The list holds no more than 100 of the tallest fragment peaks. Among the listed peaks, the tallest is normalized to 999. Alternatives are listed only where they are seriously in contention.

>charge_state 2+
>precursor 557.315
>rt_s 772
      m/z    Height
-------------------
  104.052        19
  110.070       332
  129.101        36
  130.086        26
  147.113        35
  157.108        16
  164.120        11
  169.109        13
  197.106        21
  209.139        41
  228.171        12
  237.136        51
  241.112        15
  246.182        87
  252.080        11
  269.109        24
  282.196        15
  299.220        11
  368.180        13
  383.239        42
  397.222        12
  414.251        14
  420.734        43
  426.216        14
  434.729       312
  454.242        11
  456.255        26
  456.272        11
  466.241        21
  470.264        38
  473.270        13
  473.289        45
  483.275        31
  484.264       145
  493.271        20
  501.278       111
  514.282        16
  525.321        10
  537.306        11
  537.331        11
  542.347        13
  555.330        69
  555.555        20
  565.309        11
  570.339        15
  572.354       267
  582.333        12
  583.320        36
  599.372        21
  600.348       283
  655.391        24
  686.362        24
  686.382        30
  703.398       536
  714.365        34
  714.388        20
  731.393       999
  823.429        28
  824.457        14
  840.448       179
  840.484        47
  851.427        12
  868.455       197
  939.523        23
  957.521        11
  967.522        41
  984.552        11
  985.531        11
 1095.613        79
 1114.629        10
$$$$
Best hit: RGISSVMHVK 0.99
Modifications: none
Formula: C47H84N16O13S
Monoisotopic mass: 1112.6124 Da
Explained intensity: 81%
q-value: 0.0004
Precursor neutral mass: 1112.615 Da
Order not shown by the fragments: G2-S4
What each peak is: {"Imm-M": 104.052, "Imm-H": 110.070, "y1-NH3": 130.086, "y1": 147.113, "b2-NH3": 197.106, "HV-CO internal": 209.139, "y2-H2O": 228.171, "HV internal": 237.136, "MH-CO internal": 241.112, "y2": 246.182, "MH internal": 269.109, "a3": 299.220, "VMH internal": 368.180, "y3": 383.239, "b4-NH3": 397.222, "b4": 414.251, "b8-NH3 2+": 426.216, "b8 2+": 434.729, "y9-H2O 2+": 470.264, "a5": 473.289, "b5-H2O": 483.275, "b9 2+": 484.264, "b5": 501.278, "y4": 514.282, "a6": 572.354, "b6-H2O": 582.333, "b6-NH3": 583.320, "b6": 600.348, "a7": 703.398, "b7-NH3": 714.365, "b7": 731.393, "b8-NH3": 851.427, "b8": 868.455, "y9-H2O": 939.523, "y9": 957.521, "b9": 967.522}

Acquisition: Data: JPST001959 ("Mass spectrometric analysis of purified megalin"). Organism of origin: Rattus rattus. Recorded for this sample: extract: purified megalin with co-purified proteins. The protease here was trypsin. Instrument | TripleTOF 5600.